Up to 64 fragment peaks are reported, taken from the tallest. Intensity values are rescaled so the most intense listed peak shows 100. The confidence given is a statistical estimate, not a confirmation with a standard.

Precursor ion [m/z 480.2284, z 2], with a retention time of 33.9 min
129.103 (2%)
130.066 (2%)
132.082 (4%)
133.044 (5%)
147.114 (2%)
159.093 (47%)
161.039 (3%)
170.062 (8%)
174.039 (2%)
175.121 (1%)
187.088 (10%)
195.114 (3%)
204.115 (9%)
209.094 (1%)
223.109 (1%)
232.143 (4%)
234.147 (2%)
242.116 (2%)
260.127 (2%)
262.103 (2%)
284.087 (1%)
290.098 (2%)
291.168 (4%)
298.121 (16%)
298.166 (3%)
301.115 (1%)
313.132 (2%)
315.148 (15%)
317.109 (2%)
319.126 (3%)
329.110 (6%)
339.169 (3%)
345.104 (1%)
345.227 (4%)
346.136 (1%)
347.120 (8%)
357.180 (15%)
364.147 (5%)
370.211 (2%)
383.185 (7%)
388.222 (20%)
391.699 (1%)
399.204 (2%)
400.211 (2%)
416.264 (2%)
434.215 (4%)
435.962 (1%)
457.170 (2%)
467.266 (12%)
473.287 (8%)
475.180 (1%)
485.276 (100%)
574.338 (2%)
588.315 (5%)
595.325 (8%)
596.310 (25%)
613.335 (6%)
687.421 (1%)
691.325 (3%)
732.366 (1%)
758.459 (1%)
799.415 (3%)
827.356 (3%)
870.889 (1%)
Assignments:
147.11  y1 +K
234.15  y2 +S
291.17  y3 +G
388.22  y4 +P
485.28  y5 +P
613.34  y6 +Q
799.42  y7 +W
400.21  y7++
347.12  b2 +C[+57.0215]W
475.18  b3 +Q
129.10  y1-H2O
370.21  y4-H2O
467.27  y5-H2O
595.33  y6-H2O
596.31  y6-NH3
298.17  y6-H2O++
391.70  y7-NH3++
329.11  b2-H2O
457.17  b3-H2O
133.04  a1
319.13  a2
195.11  int PP
242.12  int PGS
315.15  int WQ
339.17  int PPGS
159.09  immonium W
Match: C[+57.0215]WQPPGSK (99%)
Monoisotopic mass: 958.4331 Da; Precursor error: +9.5 ppm; Share of listed intensity explained: 67%; Backbone bonds with an ion: 7 of 7; Protein: Doublecortin domain-containing protein 2B (DCDC2B, A2VCK2); Taxon: Homo sapiens; Observed mass: 958.442 Da; Order not shown by the fragments: none

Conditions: Derived from Homo sapiens. Fragmentation = HCD.